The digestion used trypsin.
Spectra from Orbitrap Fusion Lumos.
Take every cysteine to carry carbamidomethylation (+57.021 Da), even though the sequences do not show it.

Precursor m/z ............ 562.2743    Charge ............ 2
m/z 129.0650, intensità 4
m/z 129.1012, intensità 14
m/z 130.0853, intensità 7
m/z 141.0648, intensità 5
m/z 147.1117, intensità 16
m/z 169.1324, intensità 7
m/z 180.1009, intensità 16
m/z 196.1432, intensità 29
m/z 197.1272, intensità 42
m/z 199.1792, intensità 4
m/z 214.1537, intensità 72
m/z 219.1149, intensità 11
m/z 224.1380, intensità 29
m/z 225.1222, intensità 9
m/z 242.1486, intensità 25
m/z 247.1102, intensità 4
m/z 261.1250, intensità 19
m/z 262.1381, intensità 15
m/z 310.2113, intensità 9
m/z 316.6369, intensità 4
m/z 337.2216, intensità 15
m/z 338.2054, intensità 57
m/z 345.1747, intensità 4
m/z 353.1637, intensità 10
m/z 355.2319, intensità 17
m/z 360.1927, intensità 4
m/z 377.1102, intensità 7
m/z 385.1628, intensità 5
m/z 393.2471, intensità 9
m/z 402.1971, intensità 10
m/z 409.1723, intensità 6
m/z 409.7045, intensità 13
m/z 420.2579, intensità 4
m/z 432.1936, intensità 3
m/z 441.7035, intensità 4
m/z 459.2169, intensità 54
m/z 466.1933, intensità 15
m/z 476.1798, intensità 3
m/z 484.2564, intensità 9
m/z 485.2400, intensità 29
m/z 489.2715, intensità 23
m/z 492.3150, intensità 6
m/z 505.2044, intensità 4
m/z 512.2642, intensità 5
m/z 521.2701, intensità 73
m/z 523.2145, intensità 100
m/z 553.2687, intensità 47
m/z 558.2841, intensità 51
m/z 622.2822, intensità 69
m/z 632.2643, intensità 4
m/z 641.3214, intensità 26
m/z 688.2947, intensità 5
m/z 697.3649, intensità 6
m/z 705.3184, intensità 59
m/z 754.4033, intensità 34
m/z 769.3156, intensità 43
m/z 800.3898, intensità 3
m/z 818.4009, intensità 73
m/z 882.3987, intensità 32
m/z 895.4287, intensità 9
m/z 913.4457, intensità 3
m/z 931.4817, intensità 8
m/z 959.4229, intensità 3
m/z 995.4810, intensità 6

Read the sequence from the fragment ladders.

Given a precursor m/z of 562.2743 and a charge of 2+, the neutral mass equals 1122.534 Da.

y ladder, read from the C-terminal end, beginning with water plus a proton (19.018):
y1 147.1117: +128.0939 = K
y2 262.1381: +115.0264 = D
y3 409.1723: +147.0342 = M(+15.99)
y4 466.1933: +57.0210 = G
y5 523.2145: +57.0212 = G
y6 622.2822: +99.0677 = V
y7 769.3156: +147.0334 = M(+15.99)
y8 882.3987: +113.0831 = L/I
y9 995.4810: +113.0823 = L/I
Gap from the last y ion to MH+: 128.06 = Q

Beginning at a proton (1.007), read the b ions from the N-terminus:
b2 242.1486: +241.1413 = a gap, perhaps L/I + Q
b3 355.2319: +113.0833 = L/I

Peptide matched to the spectrum: QLLM(ox)VGGM(ox)DK, computed mass 1122.541 Da. The mass differences alone cannot distinguish L from I.

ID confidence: 99%
Matched peaks:
523.2145 y5
818.4009 y8-CH4SO
214.1537 a2
622.2822 y6
705.3184 y7-CH4SO
338.2054 b3-NH3
459.2169 y5-CH4SO
558.2841 y6-CH4SO
553.2687 precursor-H2O(2+)
769.3156 y7
882.3987 y8
485.2400 b4-NH3
224.1380 b2-H2O
242.1486 b2
261.1250 internal LM(ox)
355.2319 b3
147.1117 y1
466.1933 y4
262.1381 y2
337.2216 b3-H2O
129.1012 y1-H2O
409.7045 y8-CH4SO(2+)
219.1149 internal M(ox)V-CO
353.1637 y7-CH4SO(2+)
402.1971 y4-CH4SO
225.1222 b2-NH3
484.2564 b4-H2O
931.4817 y9-CH4SO
130.0853 y1-NH3
377.1102 internal GGM(ox)D
995.4810 y9
409.1723 y3
697.3649 b7-H2O
385.1628 y7(2+)
441.7035 y8(2+)
247.1102 internal M(ox)V
345.1747 y3-CH4SO
505.2044 y5-H2O
360.1927 internal LM(ox)V
959.4229 b9-H2O